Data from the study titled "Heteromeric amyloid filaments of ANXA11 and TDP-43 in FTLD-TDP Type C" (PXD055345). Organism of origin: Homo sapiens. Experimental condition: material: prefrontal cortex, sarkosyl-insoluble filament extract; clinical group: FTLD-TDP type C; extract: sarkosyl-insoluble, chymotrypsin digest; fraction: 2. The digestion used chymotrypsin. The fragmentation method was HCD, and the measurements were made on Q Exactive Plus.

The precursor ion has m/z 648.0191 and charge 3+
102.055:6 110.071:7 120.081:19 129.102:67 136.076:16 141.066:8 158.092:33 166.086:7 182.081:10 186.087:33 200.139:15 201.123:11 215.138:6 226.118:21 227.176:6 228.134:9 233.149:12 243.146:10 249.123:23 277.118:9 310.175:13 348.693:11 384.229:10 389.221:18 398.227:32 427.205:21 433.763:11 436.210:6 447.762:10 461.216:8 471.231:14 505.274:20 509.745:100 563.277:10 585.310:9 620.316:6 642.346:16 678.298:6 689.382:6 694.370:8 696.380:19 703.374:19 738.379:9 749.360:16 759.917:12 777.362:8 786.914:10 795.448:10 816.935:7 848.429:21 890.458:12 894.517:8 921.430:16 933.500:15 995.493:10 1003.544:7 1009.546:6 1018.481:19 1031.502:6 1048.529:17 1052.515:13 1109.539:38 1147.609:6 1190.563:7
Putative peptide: NAREPKVVN(+0.98)GPEILNKY, near certain
Modified residues: deamidation on N9
Elemental formula: C86H140N24O27
Matched intensity: 37%
Protein: Vesicle-fusing ATPase (NSF, P46459)
Residues: 278-294
Organism: Homo sapiens
Observed mass: 1941.035 Da
Stretches of unproven order: N1-A2, R3-E4, P5-K6, G10-I13
What each peak is:
  158.092 a2
  186.087 b2
  398.227 b7++
  505.274 b9++
  696.380 b6
  703.374 b13++
  389.221 b7-H2O++
  1048.529 y9
  136.076 imm Y
  642.346 parent-NH3+++
  933.500 y8
  471.231 b4
  310.175 y2
  759.917 b14++
  348.693 b6++
  182.081 y1
  795.448 b7
  447.762 b8++
  894.517 b8
  694.370 b13-H2O++
  816.935 b15++
  1009.546 b9
  1031.502 y9-NH3
  102.055 imm E